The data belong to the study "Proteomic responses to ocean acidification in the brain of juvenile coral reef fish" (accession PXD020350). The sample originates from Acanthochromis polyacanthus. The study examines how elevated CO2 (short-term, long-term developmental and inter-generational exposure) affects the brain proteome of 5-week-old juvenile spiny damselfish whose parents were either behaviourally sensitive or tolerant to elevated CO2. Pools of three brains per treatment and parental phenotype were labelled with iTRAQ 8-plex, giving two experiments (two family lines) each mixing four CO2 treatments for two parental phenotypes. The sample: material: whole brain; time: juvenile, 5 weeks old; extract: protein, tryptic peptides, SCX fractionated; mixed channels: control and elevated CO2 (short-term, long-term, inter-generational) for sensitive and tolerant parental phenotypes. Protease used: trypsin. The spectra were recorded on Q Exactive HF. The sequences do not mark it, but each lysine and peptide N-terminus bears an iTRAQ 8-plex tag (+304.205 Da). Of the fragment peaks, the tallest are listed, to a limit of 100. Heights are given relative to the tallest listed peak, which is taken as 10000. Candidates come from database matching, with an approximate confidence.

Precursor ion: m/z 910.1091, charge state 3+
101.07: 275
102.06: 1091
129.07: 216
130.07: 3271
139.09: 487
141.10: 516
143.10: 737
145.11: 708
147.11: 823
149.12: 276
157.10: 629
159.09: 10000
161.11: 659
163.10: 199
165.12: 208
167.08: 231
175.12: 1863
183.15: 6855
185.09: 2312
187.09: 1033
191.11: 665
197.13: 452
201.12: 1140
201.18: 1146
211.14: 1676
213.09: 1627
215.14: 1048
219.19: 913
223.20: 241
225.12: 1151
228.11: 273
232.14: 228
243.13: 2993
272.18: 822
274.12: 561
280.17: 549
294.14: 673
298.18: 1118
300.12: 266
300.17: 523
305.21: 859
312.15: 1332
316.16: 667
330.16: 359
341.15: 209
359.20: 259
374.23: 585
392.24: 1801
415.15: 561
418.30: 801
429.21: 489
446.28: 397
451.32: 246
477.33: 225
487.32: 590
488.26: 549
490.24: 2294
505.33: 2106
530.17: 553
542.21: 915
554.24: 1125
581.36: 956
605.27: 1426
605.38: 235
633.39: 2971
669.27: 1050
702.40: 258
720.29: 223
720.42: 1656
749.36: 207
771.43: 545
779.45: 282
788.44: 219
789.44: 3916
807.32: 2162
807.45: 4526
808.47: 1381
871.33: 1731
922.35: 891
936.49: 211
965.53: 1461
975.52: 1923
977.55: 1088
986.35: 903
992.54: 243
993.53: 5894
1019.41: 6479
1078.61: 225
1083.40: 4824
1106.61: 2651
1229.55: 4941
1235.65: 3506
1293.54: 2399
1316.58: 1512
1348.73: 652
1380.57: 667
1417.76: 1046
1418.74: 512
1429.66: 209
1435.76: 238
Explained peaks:
y1 +R	175.12
y4 +M(ox)TM	554.24
y5 +D	669.27
y7 +SD	871.33
y8 +D	986.35
y9 +P	1083.40
y9^2+	542.21
y11 +PI	1293.54
y12 +S	1380.57
b1 +S	392.24
b2 +I	505.33
b3 +Q	633.39
b4 +S	720.42
b5 +S	807.45
b6 +W	993.53
b7 +I	1106.61
b8 +E	1235.65
b9 +L	1348.73
b10 +S	1435.76
y4-CH4SO	490.24
y5-CH4SO	605.27
y6-CH4SO	720.29
y8-CH4SO	922.35
y9-CH4SO	1019.41
y11-CH4SO	1229.55
y12-CH4SO	1316.58
y13-CH4SO	1429.66
b2-H2O	487.32
b4-H2O	702.40
b5-H2O	789.44
b6-H2O	975.52
b10-H2O	1417.76
b10-NH3	1418.74
a2	477.33
a5	779.45
a6	965.53
a7	1078.61
internal SP-CO	157.10
internal SP-H2O	167.08
internal PI-CO	183.15
internal SP	185.09
internal LS	201.12
internal PI	211.14
internal PD	213.09
internal IE-CO	215.14
internal IE-H2O	225.12
internal IE	243.13
internal WI-CO	272.18
internal SW	274.12
internal LSP-H2O	280.17
internal LSP	298.18
internal PDS	300.12
internal WI	300.17
internal PDSD	415.15
internal WIE	429.21
internal PDSDD	530.17
Imm-Q	101.07
Imm-E	102.06
Imm-W	159.09
whole tag	305.21
Top hit: SIQSSWIELSPIPDSDDM(ox)TMR
Match confidence: fair
Not ruled out: SIQSSWIELSPIPDSDDMTM(ox)R (speculative)
The fragments leave the site open.
Neutral mass: 2727.305 Da